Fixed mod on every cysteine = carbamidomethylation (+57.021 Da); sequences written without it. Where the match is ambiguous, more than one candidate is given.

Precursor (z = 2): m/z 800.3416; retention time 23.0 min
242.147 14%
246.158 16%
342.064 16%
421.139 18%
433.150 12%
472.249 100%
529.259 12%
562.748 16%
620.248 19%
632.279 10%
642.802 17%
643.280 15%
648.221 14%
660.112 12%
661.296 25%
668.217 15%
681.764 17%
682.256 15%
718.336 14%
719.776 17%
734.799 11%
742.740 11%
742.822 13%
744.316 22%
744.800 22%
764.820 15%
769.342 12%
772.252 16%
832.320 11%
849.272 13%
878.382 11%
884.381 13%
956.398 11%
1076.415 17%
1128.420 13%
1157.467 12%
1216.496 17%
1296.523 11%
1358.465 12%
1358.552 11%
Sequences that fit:
#1 IQDSGEM(+15.99)YGMPEAR (0.50)
#2 IQDSGEMYGM(+15.99)PEAR (0.10)
#3 another sequence or form (0.40)
Same sequence; the site is what is uncertain.
Precursor neutral mass: 1598.669 Da
Matched peaks, assuming the first:
246.158: y2
472.249: y4
1358.552: y12
242.147: b2
1128.420: b10
643.280: y6-NH3
734.799: y13-H2O(2+)
421.139: internal-SGEM(+15.99)

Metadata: The biological material was derived from Caulobacter vibrioides NA1000. Conditions of this sample: strain: NA1000; medium: PYE. The proteins had been digested by trypsin. Data acquired on timsTOF Pro.